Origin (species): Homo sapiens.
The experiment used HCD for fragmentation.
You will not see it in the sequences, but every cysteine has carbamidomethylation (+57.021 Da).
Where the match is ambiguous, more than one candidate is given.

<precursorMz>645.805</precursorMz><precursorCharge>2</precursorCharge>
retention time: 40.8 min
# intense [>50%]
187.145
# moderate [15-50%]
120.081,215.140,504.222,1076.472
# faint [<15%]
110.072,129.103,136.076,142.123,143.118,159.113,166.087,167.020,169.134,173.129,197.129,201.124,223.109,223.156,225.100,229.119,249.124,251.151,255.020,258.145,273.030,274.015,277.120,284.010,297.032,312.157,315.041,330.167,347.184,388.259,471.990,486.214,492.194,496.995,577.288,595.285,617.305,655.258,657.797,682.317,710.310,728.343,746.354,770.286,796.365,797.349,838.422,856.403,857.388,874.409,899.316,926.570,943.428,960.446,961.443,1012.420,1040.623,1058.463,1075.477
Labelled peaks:
y1 +F 166.087
y2 +G 223.109
y5 +HSG 504.222
y6 +L 617.305
y7 +Q[+0.9840] 746.354
y8 +Q 874.409
y9 +S 961.443
y10 +D 1076.472
y11++ +L 595.285
b2 +TL 215.140
b3 +D 330.167
y5-H2O 486.214
y7-H2O 728.343
y8-H2O 856.403
y8-NH3 857.388
y9-H2O 943.428
y10-H2O 1058.463
b2-H2O 197.129
b3-H2O 312.157
a2 187.145
LD-CO internal 201.124
LH-CO internal 223.156
HS internal 225.100
LD internal 229.119
LH internal 251.151
immonium H 110.072
immonium F 120.081
Possible peptides:
1) TLDSQQ[+0.9840]LHSGGF: very likely, 95%
Modified residues: deamidation on Q6 | Molecular formula: C55H83N15O21 | Bond coverage: 9 of 11 | Measured neutral mass: 1289.595 Da | Residues whose order the peaks leave open: H8-G10